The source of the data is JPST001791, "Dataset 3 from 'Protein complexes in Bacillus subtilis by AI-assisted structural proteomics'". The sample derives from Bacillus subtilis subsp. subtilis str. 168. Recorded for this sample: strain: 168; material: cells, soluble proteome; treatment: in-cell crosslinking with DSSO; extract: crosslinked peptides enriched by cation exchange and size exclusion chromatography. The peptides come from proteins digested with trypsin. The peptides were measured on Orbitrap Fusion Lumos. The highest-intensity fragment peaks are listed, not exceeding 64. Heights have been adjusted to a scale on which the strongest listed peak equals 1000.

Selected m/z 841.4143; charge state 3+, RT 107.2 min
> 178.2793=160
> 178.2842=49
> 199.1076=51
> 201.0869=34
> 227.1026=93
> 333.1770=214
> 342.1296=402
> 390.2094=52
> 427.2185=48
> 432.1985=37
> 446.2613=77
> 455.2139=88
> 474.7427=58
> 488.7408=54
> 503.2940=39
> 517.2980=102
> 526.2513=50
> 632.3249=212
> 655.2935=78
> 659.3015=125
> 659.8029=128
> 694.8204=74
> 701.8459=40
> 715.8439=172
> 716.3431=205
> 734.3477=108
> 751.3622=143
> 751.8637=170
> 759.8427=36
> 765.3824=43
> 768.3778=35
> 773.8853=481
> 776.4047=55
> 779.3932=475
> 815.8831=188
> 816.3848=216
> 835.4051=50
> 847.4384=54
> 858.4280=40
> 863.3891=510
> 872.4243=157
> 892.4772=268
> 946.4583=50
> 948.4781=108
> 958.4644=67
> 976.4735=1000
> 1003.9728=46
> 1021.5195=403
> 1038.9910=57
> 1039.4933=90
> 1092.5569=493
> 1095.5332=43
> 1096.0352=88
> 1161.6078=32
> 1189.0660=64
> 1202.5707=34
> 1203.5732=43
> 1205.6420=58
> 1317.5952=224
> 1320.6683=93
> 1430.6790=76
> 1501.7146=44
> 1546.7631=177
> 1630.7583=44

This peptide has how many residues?
Its length is 22 residues.

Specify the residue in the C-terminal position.
Lysine, K.

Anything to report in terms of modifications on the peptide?
No modification to report.

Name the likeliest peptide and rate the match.
ERYGLDEIPEDIAELFDAIGEK 99%

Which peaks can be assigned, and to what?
{"internal PE-CO": 199.1076, "internal AE": 201.0869, "internal PE": 227.1026, "y3": 333.1770, "internal PED": 342.1296, "b7++": 432.1985, "y4": 446.2613, "internal DEIP": 455.2139, "b8++": 488.7408, "y5": 517.2980, "internal PEDIA": 526.2513, "y6": 632.3249, "internal PEDIAE": 655.2935, "b11++": 659.3015, "b11++ iso1": 659.8029, "b12++": 715.8439, "b6-H2O": 716.3431, "b6": 734.3477, "b13++": 751.3622, "b13++ iso1": 751.8637, "y14++": 773.8853, "y7": 779.3932, "b14++": 815.8831, "b14++ iso1": 816.3848, "parent-H2O+++": 835.4051, "b7": 863.3891, "b15++": 872.4243, "y8": 892.4772, "a8": 948.4781, "b8-H2O": 958.4644, "b8": 976.4735, "y9": 1021.5195, "b18++": 1038.9910, "b18++ iso1": 1039.4933, "y10": 1092.5569, "b19++": 1095.5332, "b19++ iso1": 1096.0352, "b10": 1202.5707, "b10 iso1": 1203.5732, "y11": 1205.6420, "b11": 1317.5952, "y12": 1320.6683, "b12": 1430.6790, "b13": 1501.7146, "y14": 1546.7631, "b14": 1630.7583}